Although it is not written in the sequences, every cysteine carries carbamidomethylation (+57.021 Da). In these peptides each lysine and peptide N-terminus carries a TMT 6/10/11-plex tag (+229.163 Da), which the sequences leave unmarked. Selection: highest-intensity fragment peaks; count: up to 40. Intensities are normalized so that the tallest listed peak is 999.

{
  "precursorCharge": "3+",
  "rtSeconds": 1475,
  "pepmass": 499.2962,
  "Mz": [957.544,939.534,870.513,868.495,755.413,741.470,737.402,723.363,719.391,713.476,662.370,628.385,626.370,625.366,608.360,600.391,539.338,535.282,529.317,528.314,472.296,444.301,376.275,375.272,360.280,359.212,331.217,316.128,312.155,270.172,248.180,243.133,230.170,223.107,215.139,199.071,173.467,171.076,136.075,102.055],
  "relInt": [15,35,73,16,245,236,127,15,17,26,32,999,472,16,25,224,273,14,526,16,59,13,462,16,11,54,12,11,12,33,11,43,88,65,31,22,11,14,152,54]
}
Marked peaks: 102.055 immonium E | 136.075 immonium Y | 215.139 internal-IE-28 | 230.170 cleaved tag | 243.133 internal-IE | 270.172 y2^2 | 331.217 a1 | 359.212 b1 | 376.275 y1 | 444.301 a2 | 472.296 b2 | 529.317 b3 | 539.338 y2 | 600.391 a4 | 608.360 y3-18 | 626.370 y3 | 628.385 b4 | 713.476 a5 | 737.402 y4-18 | 741.470 b5 | 755.413 y4 | 868.495 y5 | 870.513 b6 | 939.534 b7-18 | 957.544 b7
Putative peptide: ELGVIESYK
Confidence: confident, 99%
Chemical formula: C63[13C]8H116N12[15N]2O20 | Backbone bonds with an ion: 8 of 8 | From protein: T-complex protein 1 subunit beta (CTHT_0000220, G0RXS5) | Location: 489-497 | Organism: Chaetomium thermophilum | Neutral mass: 1494.867 Da

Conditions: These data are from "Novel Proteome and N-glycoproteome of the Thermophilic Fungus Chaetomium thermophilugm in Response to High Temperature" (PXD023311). The specimen is from Thermochaetoides thermophila. Recorded for this sample: strain: CGMCC 3.17990; material: mycelium; medium: CCM medium; time: 3 days growth; temperature: 30, 50 and 55 °C mixed in one TMT set; fraction: 18. The digest was prepared with trypsin. For these measurements the instrument was Q Exactive Plus and fragmentation was done by HCD.